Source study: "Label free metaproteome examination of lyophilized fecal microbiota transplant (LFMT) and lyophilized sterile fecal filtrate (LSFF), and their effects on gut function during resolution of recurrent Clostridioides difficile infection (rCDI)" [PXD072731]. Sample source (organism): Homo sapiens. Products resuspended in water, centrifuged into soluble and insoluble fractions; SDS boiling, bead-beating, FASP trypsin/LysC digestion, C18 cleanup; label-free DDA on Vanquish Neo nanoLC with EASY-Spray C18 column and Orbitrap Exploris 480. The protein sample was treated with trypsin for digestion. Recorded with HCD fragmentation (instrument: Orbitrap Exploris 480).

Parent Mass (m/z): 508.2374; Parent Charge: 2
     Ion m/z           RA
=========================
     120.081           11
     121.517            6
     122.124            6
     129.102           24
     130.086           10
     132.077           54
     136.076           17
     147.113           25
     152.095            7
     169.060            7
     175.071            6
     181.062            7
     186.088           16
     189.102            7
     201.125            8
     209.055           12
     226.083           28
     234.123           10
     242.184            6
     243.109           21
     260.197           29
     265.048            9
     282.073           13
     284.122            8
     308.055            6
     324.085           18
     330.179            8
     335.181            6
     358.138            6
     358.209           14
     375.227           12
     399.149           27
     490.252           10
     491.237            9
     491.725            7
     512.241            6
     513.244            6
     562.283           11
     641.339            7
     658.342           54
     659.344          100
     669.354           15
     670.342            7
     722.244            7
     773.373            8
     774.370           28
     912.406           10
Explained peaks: 147.113 y1 +K, 260.197 y2 +L, 375.227 y3 +D, 490.252 y4 +D, 658.342 y6 +PA, 773.373 y7 +D, 243.109 b2 +NQ, 358.138 b3 +D, 129.102 y1-18, 130.086 y1-17, 226.083 b2-17, 284.122 int(DPA), 399.149 int(DPAD)
Best hit: NQDPADDLK 99%
Calculated mass: 1014.4618 Da; Error: -1.5 ppm; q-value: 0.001; Species: Homo sapiens; Neutral mass: 1014.460 Da